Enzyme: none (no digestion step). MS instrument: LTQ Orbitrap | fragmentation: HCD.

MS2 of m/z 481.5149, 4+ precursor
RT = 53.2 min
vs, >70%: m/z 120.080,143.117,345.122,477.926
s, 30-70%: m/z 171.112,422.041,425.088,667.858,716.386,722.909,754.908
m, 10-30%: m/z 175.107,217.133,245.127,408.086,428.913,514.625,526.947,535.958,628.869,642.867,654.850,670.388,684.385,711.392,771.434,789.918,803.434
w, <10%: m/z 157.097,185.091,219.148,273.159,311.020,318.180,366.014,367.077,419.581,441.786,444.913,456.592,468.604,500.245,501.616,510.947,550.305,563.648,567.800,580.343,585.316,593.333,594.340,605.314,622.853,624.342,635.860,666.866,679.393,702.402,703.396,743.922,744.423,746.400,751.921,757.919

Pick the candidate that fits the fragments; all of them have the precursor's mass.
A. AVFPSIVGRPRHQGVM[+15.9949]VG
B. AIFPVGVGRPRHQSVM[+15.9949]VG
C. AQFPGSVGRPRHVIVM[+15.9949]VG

Answer: A

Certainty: very high
Fragment ions:
- immonium F, 120.080
- a2, 143.117
- y2-H2O, 157.097
- b2, 171.112
- y2, 175.107
- b3, 318.180
- b14+++, 501.616
- y15+++, 535.958
- y11++, 605.314
- y12-CH4SO++, 622.853
- y12++, 654.850
- y13-CH4SO++, 679.393
- y13++, 711.392
- y14-CH4SO++, 722.909
- y14-NH3++, 746.400
- b14++, 751.921
- y14++, 754.908
- b8, 771.434
- y15++, 803.434